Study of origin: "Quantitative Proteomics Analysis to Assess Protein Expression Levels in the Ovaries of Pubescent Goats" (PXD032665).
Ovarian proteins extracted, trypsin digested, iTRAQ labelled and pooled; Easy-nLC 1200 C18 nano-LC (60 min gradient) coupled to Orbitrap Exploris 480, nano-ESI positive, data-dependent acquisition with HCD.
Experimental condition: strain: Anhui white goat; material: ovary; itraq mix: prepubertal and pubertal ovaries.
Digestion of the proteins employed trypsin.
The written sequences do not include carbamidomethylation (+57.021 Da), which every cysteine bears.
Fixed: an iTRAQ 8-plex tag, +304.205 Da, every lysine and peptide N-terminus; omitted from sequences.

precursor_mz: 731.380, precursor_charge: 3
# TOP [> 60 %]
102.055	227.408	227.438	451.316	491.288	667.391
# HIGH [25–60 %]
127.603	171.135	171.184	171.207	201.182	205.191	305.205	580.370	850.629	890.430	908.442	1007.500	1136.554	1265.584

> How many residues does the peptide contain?
The peptide has 13 residues.

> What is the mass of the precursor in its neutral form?
(m/z − 1.00728) × 3 = 2191.118 Da.

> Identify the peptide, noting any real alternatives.
WNTDSVEEFLSEK
ID confidence: 0.99
Lower-ranked matches: nothing close

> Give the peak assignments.
ion	m/z
y1	451.32
y2	580.37
y3	667.39
b1	491.29
b5	908.44
b6	1007.50
b7	1136.55
b8	1265.58
b5-H2O	890.43
immonium E	102.06

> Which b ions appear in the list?
b1, b5, b6, b7 and b8.